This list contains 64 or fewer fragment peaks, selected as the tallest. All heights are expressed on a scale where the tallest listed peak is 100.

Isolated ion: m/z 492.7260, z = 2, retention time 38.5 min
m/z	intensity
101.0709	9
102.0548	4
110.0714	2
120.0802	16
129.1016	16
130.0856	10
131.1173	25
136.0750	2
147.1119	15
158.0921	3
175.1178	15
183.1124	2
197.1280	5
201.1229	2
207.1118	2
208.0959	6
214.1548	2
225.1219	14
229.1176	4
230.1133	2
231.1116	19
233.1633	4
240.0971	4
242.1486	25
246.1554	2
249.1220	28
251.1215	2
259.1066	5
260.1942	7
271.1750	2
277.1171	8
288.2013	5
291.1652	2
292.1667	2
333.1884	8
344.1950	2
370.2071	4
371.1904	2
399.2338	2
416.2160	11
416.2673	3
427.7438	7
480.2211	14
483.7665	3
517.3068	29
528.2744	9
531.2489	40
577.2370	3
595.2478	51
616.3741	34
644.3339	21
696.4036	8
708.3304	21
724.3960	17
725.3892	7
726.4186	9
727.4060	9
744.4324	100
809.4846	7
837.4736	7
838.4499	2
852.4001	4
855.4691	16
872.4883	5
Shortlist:
- EFIDM(+15.99)SAR 99%
Modified residues: oxidation on M5
Elemental formula: C41H65N11O15S
Protein match: GDP-mannose 4,6-dehydratase (gmd, Q06952)
Residues: 262-269
Species: Vibrio cholerae
Annotated peaks:
101.0709	9	none
102.0548	4	a1
110.0714	2	none
120.0802	16	immonium F
129.1016	16	none
130.0856	10	none
131.1173	25	none
136.0750	2	none
147.1119	15	none
158.0921	3	y1-NH3
175.1178	15	y1
183.1124	2	none
197.1280	5	none
201.1229	2	none
207.1118	2	none
208.0959	6	none
214.1548	2	none
225.1219	14	none
229.1176	4	none
230.1133	2	none
231.1116	19	none
233.1633	4	none
240.0971	4	none
242.1486	25	none
246.1554	2	y2
249.1220	28	a2
251.1215	2	none
259.1066	5	b2-H2O
260.1942	7	none
271.1750	2	none
277.1171	8	b2
288.2013	5	none
291.1652	2	none
292.1667	2	none
333.1884	8	y3
344.1950	2	none
370.2071	4	none
371.1904	2	none
399.2338	2	none
416.2160	11	none
416.2673	3	none
427.7438	7	none
480.2211	14	y4
483.7665	3	none
517.3068	29	none
528.2744	9	none
531.2489	40	y5-CH4SO
577.2370	3	y5-H2O
595.2478	51	y5
616.3741	34	none
644.3339	21	y6-CH4SO
696.4036	8	none
708.3304	21	y6
724.3960	17	none
725.3892	7	none
726.4186	9	none
727.4060	9	none
744.4324	100	none
809.4846	7	none
837.4736	7	none
838.4499	2	none
852.4001	4	none
855.4691	16	none
872.4883	5	none

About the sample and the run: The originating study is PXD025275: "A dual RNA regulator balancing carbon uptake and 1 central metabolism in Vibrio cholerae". Organism(s): Vibrio cholerae O1 biovar El Tor str. N16961. The sample: material: cell lysate immunoprecipitate; genotype: wild type with SPA-tagged vcdP over-expression plasmid; treatment: anti-FLAG pull-down; medium: LB; time: mid-log phase. The protease here was trypsin. The spectra come from Q Exactive Plus, and fragmentation was by HCD.